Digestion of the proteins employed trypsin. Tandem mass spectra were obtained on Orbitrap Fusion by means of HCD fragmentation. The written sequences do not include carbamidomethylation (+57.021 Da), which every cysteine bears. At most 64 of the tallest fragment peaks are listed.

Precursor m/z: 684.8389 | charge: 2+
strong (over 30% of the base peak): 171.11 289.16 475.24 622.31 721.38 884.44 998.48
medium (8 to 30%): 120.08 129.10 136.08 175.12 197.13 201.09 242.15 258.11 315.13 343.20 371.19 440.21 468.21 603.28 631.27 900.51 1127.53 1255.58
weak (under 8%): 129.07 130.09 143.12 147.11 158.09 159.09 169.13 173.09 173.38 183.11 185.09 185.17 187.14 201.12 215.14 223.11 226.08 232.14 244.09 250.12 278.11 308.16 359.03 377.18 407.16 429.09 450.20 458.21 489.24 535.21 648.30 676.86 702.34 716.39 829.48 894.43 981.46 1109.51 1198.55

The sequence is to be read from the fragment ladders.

Neutral mass 1367.663 Da (precursor m/z 684.8389, 2+).

Series: y; read from: C-terminus; start: water plus a proton (19.018):
y1 175.12: +156.10 = R
y2 232.14: +57.02 = G
y3 289.16: +57.02 = G
y4 475.24: +186.08 = W
y5 622.31: +147.07 = F
y6 721.38: +99.07 = V
y7 884.44: +163.06 = Y
y8 998.48: +114.04 = N
y9 1127.53: +129.05 = E
y ion 1255.58: +128.05 = a gap (could be Q, or A + G, in either order)
Subtract the last y ion from the whole peptide (MH+): 113.09 = L/I

b series, reading in from the N-terminus, initial value a proton (1.007):
b2 171.11: +170.10 = a gap (could be A + V, or G + L/I, in either order)
b3 242.15: +71.04 = A
b4 371.19: +129.04 = E
b6 648.30: +277.11 = a gap (could be N + Y, in either order)

From b 171.11, y 1255.58 and the neutral mass: 57.01 = G

Match: LGAENYVFWGGR, calculated mass 1367.662 Da. Telling L from I takes more than these masses.

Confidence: 0.99
What each peak is: 120.08 (Imm-F), 129.07 (internal-GA), 136.08 (Imm-Y), 143.12 (a2), 158.09 (y1-17), 159.09 (Imm-W), 171.11 (b2), 173.09 (internal-AE-28), 175.12 (y1), 201.09 (internal-AE), 226.08 (internal-EN-18), 232.14 (y2), 242.15 (b3), 244.09 (internal-EN), 250.12 (internal-NY-28), 258.11 (internal-GAE), 278.11 (internal-NY), 289.16 (y3), 315.13 (internal-AEN), 343.20 (a4), 371.19 (b4), 377.18 (internal-NYV), 407.16 (internal-ENY), 458.21 (y4-17), 468.21 (b5-17), 475.24 (y4), 622.31 (y5), 631.27 (b6-17), 648.30 (b6), 721.38 (y6), 884.44 (y7), 981.46 (y8-17), 998.48 (y8), 1109.51 (y9-18), 1127.53 (y9), 1255.58 (y11)